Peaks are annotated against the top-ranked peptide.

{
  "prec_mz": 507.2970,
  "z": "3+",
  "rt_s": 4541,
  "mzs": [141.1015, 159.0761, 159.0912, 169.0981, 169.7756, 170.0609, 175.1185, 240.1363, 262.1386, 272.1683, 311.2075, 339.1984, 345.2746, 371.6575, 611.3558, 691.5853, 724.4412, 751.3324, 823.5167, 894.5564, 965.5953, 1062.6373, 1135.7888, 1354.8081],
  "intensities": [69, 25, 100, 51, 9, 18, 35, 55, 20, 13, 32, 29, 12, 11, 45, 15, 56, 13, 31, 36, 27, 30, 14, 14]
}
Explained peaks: 175.1185 is y1 +R, 611.3558 is y5, 724.4412 is y6 +L, 823.5167 is y7 +V, 894.5564 is y8 +A, 965.5953 is y9 +A, 1062.6373 is y10 +P, 159.0761 is b2 +SA, 141.1015 is PA-CO internal, 169.0981 is PA internal, 159.0912 is imm W
Proposed peptide: SALWPAAVLSVLHR - very strong, 99%
Modified residues: none; Mass error: +1.4 ppm; Share of listed intensity explained: 66%; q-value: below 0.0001; Taxon: Mycobacterium tuberculosis; Observed mass: 1518.869 Da

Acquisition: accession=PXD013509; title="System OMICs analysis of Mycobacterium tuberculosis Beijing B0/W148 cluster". Sample from Mycobacterium tuberculosis. Conditions of this sample: material: cells; medium: Middlebrook 7H9 with OADC; extract: whole-cell lysate, in-gel trypsin digest. enzyme=trypsin. Source instrument: Q Exactive.